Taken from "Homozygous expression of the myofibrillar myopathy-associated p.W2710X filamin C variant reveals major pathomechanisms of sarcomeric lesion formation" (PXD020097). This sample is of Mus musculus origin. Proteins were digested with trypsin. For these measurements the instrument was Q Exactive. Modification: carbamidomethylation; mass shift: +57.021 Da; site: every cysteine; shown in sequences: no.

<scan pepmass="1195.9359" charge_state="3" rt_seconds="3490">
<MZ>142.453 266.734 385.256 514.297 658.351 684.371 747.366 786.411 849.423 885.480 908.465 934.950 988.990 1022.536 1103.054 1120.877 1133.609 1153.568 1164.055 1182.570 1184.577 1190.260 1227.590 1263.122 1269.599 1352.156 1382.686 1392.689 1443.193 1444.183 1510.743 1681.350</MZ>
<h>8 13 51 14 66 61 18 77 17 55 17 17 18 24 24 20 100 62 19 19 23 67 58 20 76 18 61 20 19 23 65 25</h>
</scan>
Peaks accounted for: 385.256 [y3], 514.297 [y4], 658.351 [y6], 684.371 [b6], 747.366 [y13-17^2+], 786.411 [y7], 885.480 [y8], 934.950 [y17^2+], 988.990 [b19^2+], 1022.536 [y9], 1120.877 [y31^3+], 1133.609 [b10], 1182.570 [y10], 1190.260 [precursor-17^3+], 1269.599 [y11], 1382.686 [y12], 1443.193 [y27-17^2+], 1510.743 [y13]
ID: KPPVFDQHLAPVTASEGDSVQLSCHVQGSEPIR
Confidence in the match: 90%
Explained intensity: 71% | Cleavages seen: 15 of 32 | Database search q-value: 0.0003 | Protein: Titin (Ttn, A2ASS6) | Species: Mus musculus | Residues the ladder does not order: K1-P2, P3-D6, Q7-A10, P11-E16, G17-S19, G28-S29, P31-R33